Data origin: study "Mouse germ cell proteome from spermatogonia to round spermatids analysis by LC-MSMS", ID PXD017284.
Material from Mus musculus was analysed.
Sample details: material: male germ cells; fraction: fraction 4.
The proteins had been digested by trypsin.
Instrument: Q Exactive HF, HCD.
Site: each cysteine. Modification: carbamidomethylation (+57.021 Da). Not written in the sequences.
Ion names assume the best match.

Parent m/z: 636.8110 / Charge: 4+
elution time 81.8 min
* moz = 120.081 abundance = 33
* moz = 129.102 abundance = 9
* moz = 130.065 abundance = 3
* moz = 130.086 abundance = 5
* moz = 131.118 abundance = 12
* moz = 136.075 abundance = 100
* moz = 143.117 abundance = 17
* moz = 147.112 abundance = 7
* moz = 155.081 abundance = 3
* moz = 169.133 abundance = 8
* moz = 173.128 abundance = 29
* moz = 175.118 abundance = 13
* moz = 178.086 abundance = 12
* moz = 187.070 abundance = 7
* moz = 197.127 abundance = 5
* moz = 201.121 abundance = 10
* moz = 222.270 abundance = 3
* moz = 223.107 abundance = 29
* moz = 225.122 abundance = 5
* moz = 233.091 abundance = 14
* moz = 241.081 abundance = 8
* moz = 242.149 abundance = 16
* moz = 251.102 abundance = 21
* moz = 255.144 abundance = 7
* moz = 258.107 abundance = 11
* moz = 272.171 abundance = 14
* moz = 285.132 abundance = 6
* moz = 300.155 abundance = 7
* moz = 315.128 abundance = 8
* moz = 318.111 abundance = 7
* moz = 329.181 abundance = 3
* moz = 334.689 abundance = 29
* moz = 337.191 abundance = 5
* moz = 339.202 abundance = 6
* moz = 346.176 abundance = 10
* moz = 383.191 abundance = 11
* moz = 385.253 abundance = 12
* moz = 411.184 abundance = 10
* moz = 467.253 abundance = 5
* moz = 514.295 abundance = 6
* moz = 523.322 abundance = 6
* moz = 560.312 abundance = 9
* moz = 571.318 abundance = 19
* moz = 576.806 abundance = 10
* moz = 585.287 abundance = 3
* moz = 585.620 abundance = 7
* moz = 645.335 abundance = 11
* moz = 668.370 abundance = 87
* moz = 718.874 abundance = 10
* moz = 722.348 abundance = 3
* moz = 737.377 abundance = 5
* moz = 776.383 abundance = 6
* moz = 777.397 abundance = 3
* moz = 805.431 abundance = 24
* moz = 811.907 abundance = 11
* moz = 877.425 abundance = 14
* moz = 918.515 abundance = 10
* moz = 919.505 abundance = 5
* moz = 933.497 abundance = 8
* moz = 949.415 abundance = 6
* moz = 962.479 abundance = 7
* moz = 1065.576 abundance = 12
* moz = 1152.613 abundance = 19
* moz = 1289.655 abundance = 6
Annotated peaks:
175.118 → y1 +R
272.171 → y2 +P
385.253 → y3 +I
514.295 → y4 +E
571.318 → y5 +G
668.370 → y6 +P
334.689 → y6^2
805.431 → y7 +H
918.515 → y8 +I
1065.576 → y9 +F
1152.613 → y10 +S
576.806 → y10^2
1289.655 → y11 +H
645.335 → y11^2
718.874 → y12^2 +F
776.383 → y13^2 +D
811.907 → y14^2 +A
877.425 → y15^2 +M
585.287 → y15^3
962.479 → y17^2 +GI
251.102 → b2 +YS
255.144 → y2-NH3
233.091 → b2-H2O
346.176 → b3-H2O
223.107 → a2
155.081 → internal-PG
173.128 → internal-SL-CO
187.070 → internal-EG
201.121 → internal-SL
242.149 → internal-LQ
258.107 → internal-QE
285.132 → internal-FH
300.155 → internal-EGI
315.128 → internal-QEG
318.111 → internal-MAD
329.181 → internal-SLQ
120.081 → F immonium
136.075 → Y immonium
585.620 → y15^3 iso1
Ranking:
1) YSLQEGIMADFHSFIHPGEIPR | firm
Bond coverage: 17 of 21
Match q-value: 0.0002
Protein: Protein maelstrom homolog (Mael, Q8BVN9)
Protein's organism: Mus musculus
Neutral mass: 2543.215 Da
Residues whose order the peaks leave open: Y1-S2, L3-E5, G6-I7